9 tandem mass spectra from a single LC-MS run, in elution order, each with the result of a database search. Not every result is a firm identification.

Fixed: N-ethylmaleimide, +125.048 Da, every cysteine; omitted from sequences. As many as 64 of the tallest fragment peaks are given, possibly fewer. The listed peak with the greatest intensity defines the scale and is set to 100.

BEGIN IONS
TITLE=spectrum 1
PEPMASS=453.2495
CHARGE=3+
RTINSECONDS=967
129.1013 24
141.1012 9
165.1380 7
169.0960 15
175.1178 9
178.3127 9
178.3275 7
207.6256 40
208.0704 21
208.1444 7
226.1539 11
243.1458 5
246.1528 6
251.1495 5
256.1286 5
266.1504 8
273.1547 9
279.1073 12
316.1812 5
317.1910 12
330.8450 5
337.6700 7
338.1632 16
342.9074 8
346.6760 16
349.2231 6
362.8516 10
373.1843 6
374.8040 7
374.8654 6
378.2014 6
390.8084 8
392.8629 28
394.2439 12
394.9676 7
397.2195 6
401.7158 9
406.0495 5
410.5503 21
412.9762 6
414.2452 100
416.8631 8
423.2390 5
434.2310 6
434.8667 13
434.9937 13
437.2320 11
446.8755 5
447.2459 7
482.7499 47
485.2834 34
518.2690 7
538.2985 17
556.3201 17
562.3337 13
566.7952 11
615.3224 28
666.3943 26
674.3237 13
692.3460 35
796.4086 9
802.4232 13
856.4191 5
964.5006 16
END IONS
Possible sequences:
  KPPAPAS(-h2o)NGAAPAAR 80%
Precursor neutral mass: 1356.727 Da
Marked peaks: 141.1012 [int PA-CO]; 169.0960 [int PA]; 175.1178 [y1+]; 207.6256 [y4++]; 208.1444 [b2-H2O+]; 226.1539 [b2+]; 243.1458 [y5++]; 246.1528 [y2+]; 266.1504 [int PPA]; 273.1547 [b6-NH3++]; 316.1812 [b7++]; 317.1910 [y3+]; 378.2014 [y13+++]; 394.2439 [b4+]; 397.2195 [y4-NH3+]; 401.7158 [b9++]; 410.5503 [y14+++]; 414.2452 [y4+]; 434.2310 [y10++]; 437.2320 [b10++]; 447.2459 [precursor-H2O+++]; 482.7499 [y11++]; 485.2834 [y5+]; 518.2690 [y12++]; 556.3201 [y6+]; 562.3337 [b6+]; 566.7952 [y13++]; 615.3224 [y14++]; 796.4086 [y9+]; 802.4232 [b9+]; 856.4191 [b10-NH3+]; 964.5006 [y11+]

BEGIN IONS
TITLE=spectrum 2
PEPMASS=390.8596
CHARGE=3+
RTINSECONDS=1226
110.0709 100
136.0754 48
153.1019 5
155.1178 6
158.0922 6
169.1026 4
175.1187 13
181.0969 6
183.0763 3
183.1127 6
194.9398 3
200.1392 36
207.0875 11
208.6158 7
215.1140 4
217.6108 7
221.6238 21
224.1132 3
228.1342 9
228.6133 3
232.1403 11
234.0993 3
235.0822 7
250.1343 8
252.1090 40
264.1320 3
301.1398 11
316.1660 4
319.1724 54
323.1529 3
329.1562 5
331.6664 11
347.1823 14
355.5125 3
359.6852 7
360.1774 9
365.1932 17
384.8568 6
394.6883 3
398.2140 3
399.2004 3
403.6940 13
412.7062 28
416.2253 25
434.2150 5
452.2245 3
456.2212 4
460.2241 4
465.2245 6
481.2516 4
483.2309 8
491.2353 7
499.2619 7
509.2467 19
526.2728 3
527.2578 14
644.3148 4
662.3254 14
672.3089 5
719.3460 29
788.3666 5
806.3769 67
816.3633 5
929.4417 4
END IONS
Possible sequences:
  HNISGYT(-h2o)PSGR 90%
Molecular formula: C50H75N17O16 | Cleavages seen: 9 of 10 | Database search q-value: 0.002 | Precursor neutral mass: 1169.557 Da
Marked peaks: 110.0709 [imm(H)]; 136.0754 [imm(Y)]; 153.1019 [int T(-h2o)P-CO]; 158.0922 [y1-NH3+]; 175.1187 [y1+]; 181.0969 [int T(-h2o)P]; 200.1392 [int NI-CO]; 208.6158 [y4++]; 215.1140 [y2-NH3+]; 217.6108 [b4-H2O++]; 224.1132 [a2+]; 228.1342 [int NI]; 232.1403 [y2+]; 234.0993 [b2-H2O+]; 235.0822 [b2-NH3+]; 250.1343 [y5++]; 252.1090 [b2+]; 319.1724 [y3+]; 323.1529 [y6-NH3++]; 331.6664 [y6++]; 347.1823 [b3-H2O+]; 360.1774 [y7++]; 365.1932 [b3+]; 384.8568 [precursor-H2O+++]; 394.6883 [y8-H2O++]; 398.2140 [y4-H2O+]; 399.2004 [y4-NH3+]; 403.6940 [y8++]; 416.2253 [y4+]; 434.2150 [b4-H2O+]; 452.2245 [b4+]; 481.2516 [y5-H2O+]; 491.2353 [b5-H2O+]; 499.2619 [y5+]; 509.2467 [b5+]; 644.3148 [y6-H2O+]; 662.3254 [y6+]; 672.3089 [b6+]; 719.3460 [y7+]; 788.3666 [y8-H2O+]; 806.3769 [y8+]

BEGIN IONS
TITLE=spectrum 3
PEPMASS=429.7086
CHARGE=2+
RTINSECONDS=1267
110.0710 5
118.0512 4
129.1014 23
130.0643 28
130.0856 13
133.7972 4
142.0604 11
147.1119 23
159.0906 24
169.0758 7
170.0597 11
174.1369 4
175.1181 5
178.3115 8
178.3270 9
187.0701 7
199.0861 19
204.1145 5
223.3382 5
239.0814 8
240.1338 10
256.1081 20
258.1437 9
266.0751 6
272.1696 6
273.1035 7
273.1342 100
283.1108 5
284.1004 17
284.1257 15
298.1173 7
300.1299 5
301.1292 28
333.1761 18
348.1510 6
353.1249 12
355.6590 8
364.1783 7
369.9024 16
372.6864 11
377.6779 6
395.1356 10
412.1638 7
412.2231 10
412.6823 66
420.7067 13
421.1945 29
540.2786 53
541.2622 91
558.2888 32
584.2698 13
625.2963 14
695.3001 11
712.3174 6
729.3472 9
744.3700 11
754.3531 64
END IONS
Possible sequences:
  NWQPGEK 90%
Molecular formula: C38H55N11O12 | Cleavages seen: 4 of 6 | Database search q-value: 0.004 | Precursor neutral mass: 857.403 Da | Specificity: one end was not made by the enzyme
Marked peaks: 129.1014 [y1-H2O+]; 130.0856 [y1-NH3+]; 147.1119 [y1+]; 159.0906 [imm(W)]; 187.0701 [int GE]; 258.1437 [y2-H2O+]; 273.1342 [a2+]; 284.1004 [b2-NH3+]; 284.1257 [int PGE]; 301.1292 [b2+]; 333.1761 [y3+]; 364.1783 [y6-NH3++]; 372.6864 [y6++]; 412.1638 [b3-NH3+]; 412.2231 [y4-H2O+]; 420.7067 [precursor-H2O++]; 421.1945 [precursor-NH3++]; 540.2786 [y5-H2O+]; 541.2622 [y5-NH3+]; 558.2888 [y5+]; 744.3700 [y6+]

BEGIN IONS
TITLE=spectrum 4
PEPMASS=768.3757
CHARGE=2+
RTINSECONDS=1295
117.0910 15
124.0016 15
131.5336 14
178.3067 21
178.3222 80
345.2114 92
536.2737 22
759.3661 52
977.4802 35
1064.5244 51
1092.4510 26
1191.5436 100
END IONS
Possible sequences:
  LGTEASH(ox)HENVPTK 20%
  LGTEASHH(ox)ENVPTK 20%
Positional isomers that this scan does not fully resolve.
Precursor neutral mass: 1534.737 Da
Marked peaks under the best match: 345.2114 [y3+]; 759.3661 [precursor-H2O++]; 977.4802 [y8+]; 1064.5244 [y9+]; 1092.4510 [b10+]; 1191.5436 [b11+]

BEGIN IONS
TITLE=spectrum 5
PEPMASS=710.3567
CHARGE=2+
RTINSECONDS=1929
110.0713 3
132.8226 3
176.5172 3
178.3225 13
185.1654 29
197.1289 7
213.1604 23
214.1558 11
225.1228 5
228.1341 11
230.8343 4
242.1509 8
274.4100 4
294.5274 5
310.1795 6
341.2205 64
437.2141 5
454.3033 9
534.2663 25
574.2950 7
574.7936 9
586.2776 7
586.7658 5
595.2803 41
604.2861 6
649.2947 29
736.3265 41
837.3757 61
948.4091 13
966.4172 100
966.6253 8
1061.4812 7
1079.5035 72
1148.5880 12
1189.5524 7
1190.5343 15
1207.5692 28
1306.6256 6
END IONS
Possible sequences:
  IVQIETSN(deam)GNTSR 99%
Molecular formula: C57H98N18O24 | Cleavages seen: 8 of 12 | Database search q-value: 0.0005 | Precursor neutral mass: 1418.699 Da
Marked peaks: 185.1654 [a2+]; 213.1604 [b2+]; 214.1558 [int QI-CO]; 228.1341 [int VQ]; 242.1509 [int QI]; 341.2205 [b3+]; 454.3033 [b4+]; 534.2663 [y5+]; 595.2803 [y11-H2O++]; 604.2861 [y11++]; 649.2947 [y6+]; 736.3265 [y7+]; 837.3757 [y8+]; 948.4091 [y9-H2O+]; 966.4172 [y9+]; 1079.5035 [y10+]; 1189.5524 [y11-H2O+]; 1190.5343 [y11-NH3+]; 1207.5692 [y11+]; 1306.6256 [y12+]

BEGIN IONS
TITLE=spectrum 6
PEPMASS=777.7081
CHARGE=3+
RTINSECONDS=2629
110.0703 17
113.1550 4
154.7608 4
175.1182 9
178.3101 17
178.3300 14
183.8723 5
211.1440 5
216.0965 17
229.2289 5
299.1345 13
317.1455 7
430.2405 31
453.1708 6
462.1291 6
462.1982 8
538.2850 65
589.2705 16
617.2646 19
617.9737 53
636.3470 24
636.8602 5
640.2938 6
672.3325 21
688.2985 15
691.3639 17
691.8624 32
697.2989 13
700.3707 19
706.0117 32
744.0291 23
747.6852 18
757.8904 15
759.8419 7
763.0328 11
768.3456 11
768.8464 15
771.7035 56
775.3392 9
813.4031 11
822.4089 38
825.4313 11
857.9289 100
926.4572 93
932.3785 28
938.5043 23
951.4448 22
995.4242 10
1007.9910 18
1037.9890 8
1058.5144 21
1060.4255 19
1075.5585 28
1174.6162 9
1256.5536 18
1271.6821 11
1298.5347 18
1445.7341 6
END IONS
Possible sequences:
  TNTYHAEDQPVHLH(ox)IEPSAR 70%
Precursor neutral mass: 2330.102 Da
Marked peaks: 110.0703 [imm(H)]; 175.1182 [y1+]; 216.0965 [b2+]; 299.1345 [b3-H2O+]; 317.1455 [b3+]; 430.2405 [y4+]; 453.1708 [int HAED]; 462.1982 [b4-H2O+]; 538.2850 [y9++]; 589.2705 [a5+]; 617.2646 [b5+]; 636.3470 [y11++]; 672.3325 [y17+++]; 688.2985 [b6+]; 691.3639 [y12-H2O++]; 691.8624 [y12-NH3++]; 697.2989 [b12++]; 700.3707 [y12++]; 706.0117 [y18+++]; 744.0291 [y19+++]; 757.8904 [y13++]; 771.7035 [precursor-H2O+++]; 813.4031 [y14-H2O++]; 822.4089 [y14++]; 825.4313 [y7+]; 857.9289 [y15++]; 926.4572 [y16++]; 932.3785 [b8+]; 938.5043 [y8+]; 951.4448 [b16++]; 1007.9910 [y17++]; 1058.5144 [y18++]; 1060.4255 [b9+]; 1075.5585 [y9+]; 1174.6162 [y10+]; 1256.5536 [b11+]; 1271.6821 [y11+]

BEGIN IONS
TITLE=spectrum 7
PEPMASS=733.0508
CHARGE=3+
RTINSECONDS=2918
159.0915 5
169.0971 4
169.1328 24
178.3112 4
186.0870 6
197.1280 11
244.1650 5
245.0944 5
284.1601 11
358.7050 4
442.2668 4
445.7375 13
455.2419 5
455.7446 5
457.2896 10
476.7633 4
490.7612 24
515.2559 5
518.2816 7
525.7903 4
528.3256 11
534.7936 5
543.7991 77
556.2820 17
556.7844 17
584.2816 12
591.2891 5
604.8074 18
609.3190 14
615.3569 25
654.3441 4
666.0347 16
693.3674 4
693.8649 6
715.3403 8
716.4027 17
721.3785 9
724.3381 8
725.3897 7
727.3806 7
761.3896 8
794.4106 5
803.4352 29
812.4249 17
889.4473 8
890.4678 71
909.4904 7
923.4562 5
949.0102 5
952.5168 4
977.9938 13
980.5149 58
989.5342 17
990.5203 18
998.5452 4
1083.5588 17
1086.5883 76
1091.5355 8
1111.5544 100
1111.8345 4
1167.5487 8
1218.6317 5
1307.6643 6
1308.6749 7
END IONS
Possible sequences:
  SDVGRPLSPAMPVSSTSAGRPK 99%
Molecular formula: C92H157N29O31S | Cleavages seen: 14 of 21 | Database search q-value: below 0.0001 | Precursor neutral mass: 2196.131 Da | Specificity: one end was not made by the enzyme
Marked peaks: 169.0971 [int PA]; 169.1328 [int PV-CO]; 197.1280 [int PV]; 244.1650 [y2+]; 284.1601 [int PVS]; 358.7050 [y7++]; 445.7375 [y9++]; 455.2419 [b9++]; 455.7446 [b9++ isotope]; 457.2896 [y4+]; 490.7612 [b10++]; 515.2559 [b5+]; 528.3256 [y5+]; 534.7936 [y11-H2O++]; 543.7991 [y11++]; 556.2820 [b11++]; 556.7844 [b11++ isotope]; 604.8074 [b12++]; 609.3190 [y12++]; 615.3569 [y6+]; 654.3441 [b13++]; 693.3674 [y14++]; 693.8649 [y14++ isotope]; 716.4027 [y7+]; 725.3897 [b7+]; 727.3806 [precursor-NH3+++]; 794.4106 [b8-H2O+]; 803.4352 [y8+]; 812.4249 [b8+]; 890.4678 [y9+]; 952.5168 [a10+]; 980.5149 [b10+]; 989.5342 [y10+]; 1083.5588 [a11+]; 1086.5883 [y11+]; 1111.5544 [b11+]; 1307.6643 [b13+]; 1308.6749 [b13+ isotope]

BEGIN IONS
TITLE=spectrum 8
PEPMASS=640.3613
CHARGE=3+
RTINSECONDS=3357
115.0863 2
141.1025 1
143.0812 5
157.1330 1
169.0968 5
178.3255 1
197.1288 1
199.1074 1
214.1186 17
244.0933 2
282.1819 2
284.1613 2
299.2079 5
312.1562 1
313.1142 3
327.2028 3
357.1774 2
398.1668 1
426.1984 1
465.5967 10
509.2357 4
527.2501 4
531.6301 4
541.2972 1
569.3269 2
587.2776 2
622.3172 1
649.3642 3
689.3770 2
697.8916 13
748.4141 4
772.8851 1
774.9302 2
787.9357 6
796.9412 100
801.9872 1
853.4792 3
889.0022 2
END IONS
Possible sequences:
  AAALPTPPLTRPSSPSLSR 90%
Molecular formula: C84H143N25O26 | Cleavages seen: 6 of 18 | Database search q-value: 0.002 | Precursor neutral mass: 1918.062 Da | Specificity: one end was not made by the enzyme
Marked peaks: 115.0863 [a2+]; 143.0812 [b2+]; 199.1074 [int PT]; 214.1186 [b3+]; 282.1819 [int ALP]; 299.2079 [a4+]; 327.2028 [b4+]; 569.3269 [y16+++]; 649.3642 [y12++]; 689.3770 [y13-NH3++]; 697.8916 [y13++]; 748.4141 [y14++]; 787.9357 [y15-H2O++]; 796.9412 [y15++]; 853.4792 [y16++]; 889.0022 [y17++]

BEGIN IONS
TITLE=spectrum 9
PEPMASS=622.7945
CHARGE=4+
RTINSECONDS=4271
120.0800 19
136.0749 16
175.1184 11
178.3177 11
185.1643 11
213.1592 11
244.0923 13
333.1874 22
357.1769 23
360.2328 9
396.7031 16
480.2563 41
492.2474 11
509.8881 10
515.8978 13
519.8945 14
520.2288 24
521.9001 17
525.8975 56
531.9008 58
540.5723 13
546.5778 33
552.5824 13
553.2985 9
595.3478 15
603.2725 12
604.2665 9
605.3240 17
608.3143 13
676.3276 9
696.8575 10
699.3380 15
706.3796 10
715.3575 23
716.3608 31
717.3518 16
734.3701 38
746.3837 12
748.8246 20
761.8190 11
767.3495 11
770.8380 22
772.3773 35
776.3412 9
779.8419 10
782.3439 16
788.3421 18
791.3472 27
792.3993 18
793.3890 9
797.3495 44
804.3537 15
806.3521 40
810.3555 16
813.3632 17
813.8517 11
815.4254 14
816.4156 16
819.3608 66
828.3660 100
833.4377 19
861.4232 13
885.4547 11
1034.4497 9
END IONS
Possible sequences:
  YTLNELVPPASSTSPDPSQFSAR + an aluminium ion in place of three protons (+23.958 Da) (site open) 40%
Precursor neutral mass: 2487.149 Da
Marked peaks: 120.0800 [imm(F)]; 136.0749 [imm(Y)]; 175.1184 [y1+]; 185.1643 [int LV-CO]; 213.1592 [int LV]; 244.0923 [int NE]; 333.1874 [y3+]; 357.1769 [int LNE]; 396.7031 [y7++]; 480.2563 [y4+]; 492.2474 [b4+]; 603.2725 [b5-H2O+]; 604.2665 [b5-NH3+]; 608.3143 [y5+]; 706.3796 [a6+]; 716.3608 [b6-H2O+]; 734.3701 [b6+]; 770.8380 [y15-H2O++]; 779.8419 [y15++]; 792.3993 [y7+]; 815.4254 [b7-H2O+]; 816.4156 [b7-NH3+]; 819.3608 [y16-H2O++]; 828.3660 [y16++]; 833.4377 [b7+]

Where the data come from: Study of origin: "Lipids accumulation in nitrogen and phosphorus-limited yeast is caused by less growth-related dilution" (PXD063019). Species in the dataset: Yarrowia lipolytica and Rhodotorula toruloides. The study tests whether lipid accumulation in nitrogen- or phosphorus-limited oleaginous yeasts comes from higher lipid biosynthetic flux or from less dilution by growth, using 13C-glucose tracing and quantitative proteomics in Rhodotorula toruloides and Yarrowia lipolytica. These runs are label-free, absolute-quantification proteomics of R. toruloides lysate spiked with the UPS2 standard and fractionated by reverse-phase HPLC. Recorded for this sample: strain: IFO0880; material: cells; method: label-free data-dependent acquisition, Orbitrap Fusion Lumos. enzyme=trypsin. Which fragmentation method? HCD.